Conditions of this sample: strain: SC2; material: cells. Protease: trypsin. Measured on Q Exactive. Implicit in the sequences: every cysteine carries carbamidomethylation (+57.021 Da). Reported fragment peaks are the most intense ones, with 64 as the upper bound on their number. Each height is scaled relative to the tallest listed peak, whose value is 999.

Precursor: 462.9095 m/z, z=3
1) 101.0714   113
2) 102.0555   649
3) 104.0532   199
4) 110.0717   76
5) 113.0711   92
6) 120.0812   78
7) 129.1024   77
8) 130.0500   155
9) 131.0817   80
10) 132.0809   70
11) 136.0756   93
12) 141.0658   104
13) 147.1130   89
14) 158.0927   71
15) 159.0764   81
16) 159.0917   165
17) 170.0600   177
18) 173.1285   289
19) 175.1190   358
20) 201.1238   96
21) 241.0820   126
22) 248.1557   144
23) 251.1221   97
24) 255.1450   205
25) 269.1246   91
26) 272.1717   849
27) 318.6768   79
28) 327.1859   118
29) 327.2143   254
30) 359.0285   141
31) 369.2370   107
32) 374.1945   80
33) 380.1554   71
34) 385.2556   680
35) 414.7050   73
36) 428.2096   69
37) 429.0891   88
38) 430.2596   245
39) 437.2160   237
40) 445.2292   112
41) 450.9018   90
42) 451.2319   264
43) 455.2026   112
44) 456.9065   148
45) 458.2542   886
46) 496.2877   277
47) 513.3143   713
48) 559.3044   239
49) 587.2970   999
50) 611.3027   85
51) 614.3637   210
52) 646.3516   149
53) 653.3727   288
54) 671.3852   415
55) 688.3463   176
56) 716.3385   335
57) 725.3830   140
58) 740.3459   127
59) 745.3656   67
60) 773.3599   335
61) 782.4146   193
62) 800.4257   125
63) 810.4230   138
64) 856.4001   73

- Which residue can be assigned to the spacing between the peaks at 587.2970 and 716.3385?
  Measured gap 129.0415 versus residue mass 129.0426: a match to glutamate (E).

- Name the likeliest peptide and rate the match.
  RLGMEEGTQLPR
Probability: 0.99

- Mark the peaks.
  101.07 (imm. Q), 102.06 (imm. E), 104.05 (imm. M), 131.08 (int(GT-CO)), 141.07 (int(GT-H2O)), 158.09 (y1-NH3), 159.08 (int(GT)), 175.12 (y1), 255.15 (y2-NH3), 272.17 (y2), 327.21 (b3), 385.26 (y3), 430.26 (a4), 456.91 (precursor-H2O³⁺), 458.25 (b4), 496.29 (y4-NH3), 513.31 (y4), 559.30 (a5), 587.30 (b5), 614.36 (y5), 653.37 (y6-H2O), 671.39 (y6), 688.35 (a6), 716.34 (b6), 745.37 (a7), 773.36 (b7), 782.41 (y7-H2O), 800.43 (y7), 856.40 (b8-H2O)

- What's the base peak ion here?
  m/z 587.2970, ion b5, the first 5 residues (RLGME), charge 1+.

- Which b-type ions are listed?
  b3, b4, b5, b6 and b7.

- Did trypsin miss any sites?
  After R1; 1 in total.

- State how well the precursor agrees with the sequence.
  By calculation the m/z is 462.9101, which means an error of -1.3 ppm.